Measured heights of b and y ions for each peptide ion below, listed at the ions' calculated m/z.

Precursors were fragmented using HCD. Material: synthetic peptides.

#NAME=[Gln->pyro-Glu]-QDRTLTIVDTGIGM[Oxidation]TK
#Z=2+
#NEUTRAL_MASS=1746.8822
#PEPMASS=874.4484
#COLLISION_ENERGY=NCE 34
# mz, RA, assignment
147.11, 45, y1+
248.16, 55, y2+
383.17, 12, b3+
395.20, 8, y3+
452.22, 36, y4+
455.75, 11, b8++
565.30, 7, y5+
597.30, 9, b5+
622.32, 10, y6+
698.35, 19, b6+
723.37, 19, y7+
811.43, 35, b7+
838.40, 9, y8+
910.50, 31, b8+
937.47, 6, y9+
1025.53, 100, b9+
1126.57, 15, b10+
1183.60, 58, b11+
1296.68, 29, b12+
1353.70, 37, b13+
1500.74, 6, b14+

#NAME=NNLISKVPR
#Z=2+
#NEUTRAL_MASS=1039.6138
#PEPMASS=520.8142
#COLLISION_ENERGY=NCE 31
# mz, RA, assignment
175.12, 4, y1+
229.09, 75, b2+
272.17, 22, y2+
293.69, 2, y5++
342.18, 57, b3+
350.23, 4, y6++
371.24, 16, y3+
406.77, 11, y7++
455.26, 6, b4+
463.79, 9, y8++
499.34, 14, y4+
586.37, 100, y5+
699.45, 87, y6+
769.46, 3, b7+
812.54, 30, y7+
926.58, 2, y8+

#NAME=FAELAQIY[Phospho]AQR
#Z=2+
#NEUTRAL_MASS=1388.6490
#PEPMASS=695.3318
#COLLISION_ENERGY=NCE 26
# mz, RA, assignment
175.12, 8, y1+
219.11, 49, b2+
303.18, 6, y2+
348.16, 74, b3+
374.21, 13, y3+
429.70, 7, y6++
461.24, 25, b4+
465.22, 7, y7++
521.76, 7, y8++
532.28, 20, b5+
586.28, 11, y9++
617.24, 62, y4+
621.80, 4, y10++
660.34, 14, b6+
730.33, 54, y5+
773.42, 8, b7+
858.39, 28, y6+
929.42, 100, y7+
1016.45, 2, b8+
1042.51, 36, y8+
1087.49, 1, b9+
1171.55, 11, y9+
1242.59, 2, y10+

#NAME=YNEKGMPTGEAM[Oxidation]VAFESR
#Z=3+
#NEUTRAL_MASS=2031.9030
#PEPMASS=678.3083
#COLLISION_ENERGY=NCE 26
# mz, RA, assignment
175.12, 8, y1+
262.15, 15, y2+
391.19, 14, y3+
428.21, 14, y7++
463.72, 11, y8++
489.72, 4, b9++
535.25, 10, b4+
538.26, 51, y4+
554.24, 19, b10++
589.76, 15, b11++
607.28, 4, y11++
609.30, 100, y5+
655.81, 55, y12++
663.28, 14, b12++
708.37, 73, y6+
721.33, 6, y13++
723.31, 48, b6+
855.40, 37, y7+
921.41, 10, b8+
926.44, 27, y8+
978.43, 6, b9+
1107.48, 13, b10+
1112.50, 11, y10+
1178.51, 13, b11+

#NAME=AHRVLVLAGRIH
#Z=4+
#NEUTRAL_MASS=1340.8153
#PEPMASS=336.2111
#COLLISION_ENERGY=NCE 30
# mz, RA, assignment
156.08, 29, y1+
183.11, 12, b3++
209.10, 12, b2+
232.64, 7, b4++
241.65, 2, y4++
269.16, 6, y2+
277.16, 15, y5++
333.71, 16, y6++
338.72, 9, b6++
358.56, 4, b10+++
365.20, 15, b3+
378.58, 4, y10+++
383.24, 3, y7++
395.26, 4, b7++
424.27, 3, y11+++
425.26, 3, y3+
464.27, 12, b4+
482.28, 41, y4+
553.32, 100, y5+
577.36, 15, b5+
666.40, 42, y6+
676.43, 7, b6+
765.47, 6, y7+

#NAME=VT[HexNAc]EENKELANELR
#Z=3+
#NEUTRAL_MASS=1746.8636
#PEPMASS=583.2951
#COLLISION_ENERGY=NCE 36
# mz, RA, assignment
175.12, 22, y1+
288.20, 46, y2+
417.25, 8, y3+
486.78, 3, y8++
531.29, 27, y4+
543.80, 10, y9++
602.33, 53, y5+
608.32, 14, y10++
672.84, 19, y11++
715.41, 73, y6+
844.45, 100, y7+
972.55, 38, y8+
1086.59, 37, y9+
1215.63, 17, y10+
1344.68, 17, y11+

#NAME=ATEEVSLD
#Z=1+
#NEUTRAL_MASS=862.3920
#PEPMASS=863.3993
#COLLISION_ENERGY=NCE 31
# mz, RA, assignment
173.09, 27, b2+
247.13, 15, y2+
302.13, 20, b3+
334.16, 7, y3+
431.18, 100, b4+
530.25, 19, b5+
617.28, 9, b6+

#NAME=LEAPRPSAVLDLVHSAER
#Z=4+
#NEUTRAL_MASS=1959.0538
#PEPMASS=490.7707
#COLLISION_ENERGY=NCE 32
# mz, RA, assignment
175.12, 10, y1+
243.13, 45, b2+
300.15, 56, y5++
304.16, 2, y2+
314.17, 4, b3+
349.68, 11, y6++
375.20, 7, y3+
406.22, 14, y7++
461.26, 2, b9++
462.23, 50, y4+
463.74, 9, y8++
465.25, 1, y13+++
520.28, 11, y9++
549.64, 32, y15+++
573.32, 100, y16+++
575.32, 3, b11++
599.29, 92, y5+
616.33, 63, y17+++
697.38, 4, y13++
698.36, 29, y6+
811.44, 8, y7+
822.45, 4, b8+
823.95, 3, y15++
921.52, 4, b9+
926.47, 17, y8+
1039.55, 5, y9+
1149.63, 8, b11+